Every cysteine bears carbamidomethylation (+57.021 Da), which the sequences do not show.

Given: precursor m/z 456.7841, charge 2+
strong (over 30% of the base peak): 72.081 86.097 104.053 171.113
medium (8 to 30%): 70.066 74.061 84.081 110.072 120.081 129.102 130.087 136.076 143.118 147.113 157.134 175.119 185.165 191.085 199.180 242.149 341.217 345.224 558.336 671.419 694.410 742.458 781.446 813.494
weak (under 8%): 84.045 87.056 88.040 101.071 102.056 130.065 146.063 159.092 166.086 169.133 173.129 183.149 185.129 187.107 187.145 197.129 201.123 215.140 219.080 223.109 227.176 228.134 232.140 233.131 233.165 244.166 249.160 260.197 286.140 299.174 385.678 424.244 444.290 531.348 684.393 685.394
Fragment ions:
175.119,y(1) +R
232.140,y(2) +G
345.224,y(3) +L
444.290,y(4) +V
558.336,y(5) +N
671.419,y(6) +L
742.458,y(7) +A
813.494,y(8) +A
171.113,b(2) +VA
242.149,b(3) +A
143.118,a(2)
157.134,internal AL-CO
185.129,internal AL
228.134,internal LN
299.174,internal ALN
72.081,Imm-V
86.097,Imm-L/I
87.056,Imm-N
ID: VAALNVLGR
Chance of being right: 99%
Modified residues: none | Precursor error: -1.8 ppm | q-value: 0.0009

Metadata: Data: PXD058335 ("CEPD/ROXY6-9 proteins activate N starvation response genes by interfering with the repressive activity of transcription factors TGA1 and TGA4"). The specimen is from Arabidopsis thaliana. Recorded for this sample: strain: Col-0; material: root; treatment: biotin 150 µM, 1 h; extract: streptavidin pull-down of biotinylated proteins. Proteins were subjected to digestion with trypsin. Measured on Q Exactive HF. Note that fragments of known charge are reported as if singly charged.